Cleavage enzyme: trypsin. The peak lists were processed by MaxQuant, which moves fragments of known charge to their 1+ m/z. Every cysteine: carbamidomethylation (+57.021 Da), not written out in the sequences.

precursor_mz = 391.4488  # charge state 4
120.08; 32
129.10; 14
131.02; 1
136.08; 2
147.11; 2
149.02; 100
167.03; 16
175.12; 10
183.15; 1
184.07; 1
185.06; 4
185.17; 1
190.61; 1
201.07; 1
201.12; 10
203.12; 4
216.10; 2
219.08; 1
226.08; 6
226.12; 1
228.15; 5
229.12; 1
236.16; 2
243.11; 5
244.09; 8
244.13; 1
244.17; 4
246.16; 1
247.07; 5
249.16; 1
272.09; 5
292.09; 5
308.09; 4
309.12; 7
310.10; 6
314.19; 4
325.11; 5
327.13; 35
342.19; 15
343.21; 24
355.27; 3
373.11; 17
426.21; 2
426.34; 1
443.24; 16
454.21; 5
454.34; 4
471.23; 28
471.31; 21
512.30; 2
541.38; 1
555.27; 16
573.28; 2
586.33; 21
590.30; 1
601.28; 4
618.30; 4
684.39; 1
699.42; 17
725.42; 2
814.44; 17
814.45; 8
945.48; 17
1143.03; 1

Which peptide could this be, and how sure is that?
RANEFMDLDKPAR, probability 99%

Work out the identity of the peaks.
120.08 → F immonium
175.12 → y1
228.15 → b2
236.16 → y4++
246.16 → y2
314.19 → a3
342.19 → b3
343.21 → y3
443.24 → a4
454.21 → b4-NH3
471.23 → b4
471.31 → y4
586.33 → y5
601.28 → b5-NH3
618.30 → b5
699.42 → y6
814.44 → y7
945.48 → y8

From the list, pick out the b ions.
b2, b3, b4 and b5.

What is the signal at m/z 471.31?
The peak at m/z 471.31 is y4: the last 4 residues (KPAR), charge 1+.

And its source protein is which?
Eukaryotic translation initiation factor 3 subunit A (LOC118274470, A0A9R0DT39, Spodoptera frugiperda), residues 14 to 26; the same sequence is also encoded elsewhere (other genes: 2).

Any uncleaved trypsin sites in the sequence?
1, located after R1.